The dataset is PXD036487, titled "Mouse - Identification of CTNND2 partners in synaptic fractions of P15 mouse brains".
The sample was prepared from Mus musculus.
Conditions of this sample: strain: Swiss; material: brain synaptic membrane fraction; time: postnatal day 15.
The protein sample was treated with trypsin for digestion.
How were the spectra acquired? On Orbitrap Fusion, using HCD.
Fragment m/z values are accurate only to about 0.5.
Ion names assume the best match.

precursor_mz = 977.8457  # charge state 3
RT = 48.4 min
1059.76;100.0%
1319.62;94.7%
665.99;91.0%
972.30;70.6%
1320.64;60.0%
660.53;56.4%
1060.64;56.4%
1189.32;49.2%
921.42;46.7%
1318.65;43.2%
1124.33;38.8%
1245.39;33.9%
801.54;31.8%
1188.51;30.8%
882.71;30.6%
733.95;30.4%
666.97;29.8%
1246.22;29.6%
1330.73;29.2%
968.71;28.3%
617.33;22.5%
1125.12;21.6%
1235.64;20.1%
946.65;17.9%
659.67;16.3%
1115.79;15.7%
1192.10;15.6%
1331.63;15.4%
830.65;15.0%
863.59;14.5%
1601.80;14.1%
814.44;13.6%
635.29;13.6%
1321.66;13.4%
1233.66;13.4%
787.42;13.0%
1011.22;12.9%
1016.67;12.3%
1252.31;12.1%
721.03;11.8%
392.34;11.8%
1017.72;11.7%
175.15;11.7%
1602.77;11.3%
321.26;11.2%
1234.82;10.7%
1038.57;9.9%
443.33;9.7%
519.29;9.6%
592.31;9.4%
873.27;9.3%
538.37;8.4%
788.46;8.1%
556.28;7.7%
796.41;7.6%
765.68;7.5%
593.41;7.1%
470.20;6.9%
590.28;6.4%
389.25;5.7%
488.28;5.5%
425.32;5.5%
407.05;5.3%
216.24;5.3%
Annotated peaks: 175.15 is y1 +R, 787.42 is y6, 519.29 is y8++ +HL, 1233.66 is y10 +PV, 617.33 is y10++, 1330.73 is y11 +P, 665.99 is y11++, 765.68 is y13++ +AQ, 882.71 is y15++ +PH, 946.65 is y16++ +K, 1011.22 is y17++ +E, 1059.76 is y18++ +P, 1124.33 is y19++ +E, 1188.51 is y20++ +E, 1245.39 is y21++ +L, 830.65 is y21+++, 921.42 is y24+++ +GSQ, 443.33 is b5, 556.28 is b6 +L, 814.44 is b8 +EE, 1601.80 is b15, 801.54 is b15++, 1016.67 is b19++, 425.32 is b5-H2O, 538.37 is b6-H2O, 796.41 is b8-H2O, 788.46 is y6 M+1, 1234.82 is y10 M+1, 1331.63 is y11 M+1, 1602.77 is b15 M+1
Ranking:
1) GLGSQLEEPEKPHAQPPVHLQSLFHR (very strong, 99%)
Mods: none; Mass error: +0.1 ppm; Explained intensity: 46%; Bonds covered: 15 of 25; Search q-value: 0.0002; Protein's organism: Mus musculus; Residues whose order the peaks leave open: G1-L2, G3-Q5, P12-H13, A14-Q15, P17-V18, Q21-H25